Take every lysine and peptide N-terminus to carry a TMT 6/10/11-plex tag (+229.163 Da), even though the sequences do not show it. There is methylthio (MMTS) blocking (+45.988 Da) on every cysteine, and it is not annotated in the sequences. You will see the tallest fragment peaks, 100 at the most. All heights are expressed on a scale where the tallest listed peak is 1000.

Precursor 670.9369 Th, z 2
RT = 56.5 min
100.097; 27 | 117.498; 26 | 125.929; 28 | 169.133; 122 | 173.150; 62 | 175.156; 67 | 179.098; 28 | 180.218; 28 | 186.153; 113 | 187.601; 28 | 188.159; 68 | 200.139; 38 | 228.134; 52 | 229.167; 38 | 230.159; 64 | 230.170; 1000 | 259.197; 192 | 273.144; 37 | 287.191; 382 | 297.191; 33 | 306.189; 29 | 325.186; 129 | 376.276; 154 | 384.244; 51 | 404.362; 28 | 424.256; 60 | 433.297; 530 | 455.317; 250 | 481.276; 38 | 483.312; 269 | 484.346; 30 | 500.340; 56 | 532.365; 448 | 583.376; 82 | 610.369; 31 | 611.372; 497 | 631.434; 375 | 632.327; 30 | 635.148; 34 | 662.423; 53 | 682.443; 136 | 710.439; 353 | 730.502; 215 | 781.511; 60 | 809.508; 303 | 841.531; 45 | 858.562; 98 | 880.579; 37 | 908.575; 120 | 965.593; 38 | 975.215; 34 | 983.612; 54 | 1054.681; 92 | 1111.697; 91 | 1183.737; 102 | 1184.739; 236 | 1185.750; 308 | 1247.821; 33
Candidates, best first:
* GPVQVVVGK | 0.99
Molecular formula: C56[13C]8H111N13[15N]2O15
Calculated monoisotopic mass: 1339.8593 Da
Bond coverage: 8 of 8
Source protein: Protein disulfide-isomerase (PDIA4, G1SFV1)
Precursor neutral mass: 1339.859 Da
Annotated peaks:
376.276	y1 +K
433.297	y2 +G
532.365	y3 +V
631.434	y4 +V
730.502	y5 +V
858.562	y6 +Q
1054.681	y8 +PV
287.191	b1 +G
384.244	b2 +P
483.312	b3 +V
611.372	b4 +Q
710.439	b5 +V
809.508	b6 +V
908.575	b7 +V
965.593	b8 +G
841.531	y6-NH3
259.197	a1
455.317	a3
583.376	a4
682.443	a5
781.511	a6
880.579	a7
662.423	prec-NH3²⁺
200.139	int. VQ-CO
228.134	int. VQ
325.186	int. PVQ
424.256	int. PVQV
230.170	tag ion

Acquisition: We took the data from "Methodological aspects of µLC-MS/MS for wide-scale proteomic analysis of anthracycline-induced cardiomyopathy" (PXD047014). The analysed material came from Oryctolagus cuniculus. Proteolysis: trypsin. Instrument = Q Exactive; fragmentation = HCD.